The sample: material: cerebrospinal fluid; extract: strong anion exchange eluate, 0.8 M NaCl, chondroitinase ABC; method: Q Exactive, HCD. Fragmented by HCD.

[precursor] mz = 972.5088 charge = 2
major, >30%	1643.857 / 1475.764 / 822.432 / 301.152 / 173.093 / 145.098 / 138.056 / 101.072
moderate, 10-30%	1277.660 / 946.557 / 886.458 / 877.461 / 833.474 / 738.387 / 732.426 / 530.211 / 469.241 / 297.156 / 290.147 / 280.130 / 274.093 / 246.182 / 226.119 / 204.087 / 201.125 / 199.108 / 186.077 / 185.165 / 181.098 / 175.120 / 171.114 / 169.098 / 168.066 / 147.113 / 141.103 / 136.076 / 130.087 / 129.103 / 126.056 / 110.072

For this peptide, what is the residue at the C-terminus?
Lysine (K)

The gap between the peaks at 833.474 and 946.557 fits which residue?
The gap amounts to 113.083; the matching residue is leucine or isoleucine (L/I) at residue mass 113.084.

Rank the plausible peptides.
TAQPAPTSEDLTSATNIVK
Reliability: confident, 99%
Competing matches: -

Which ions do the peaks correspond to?
immonium Q 101.072, y1-H2O 129.103, y1-NH3 130.087, internal-PA-CO 141.103, a2 145.098, y1 147.113, internal-PA 169.098, internal-PT-CO 171.114, b2 173.093, internal-PT-H2O 181.098, internal-PT 199.108, internal-QP 226.119, y2 246.182, internal-AQP 297.156, b3 301.152, b5 469.241, internal-PTSED 530.211, y7 732.426, y14++ 738.387, y16++ 822.432, y8 833.474, y17-H2O++ 877.461, y17++ 886.458, y9 946.557, y12 1277.660, y14 1475.764, y16 1643.857

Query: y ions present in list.
y1, y2, y7, y8, y9, y12, y14, y16 and y17.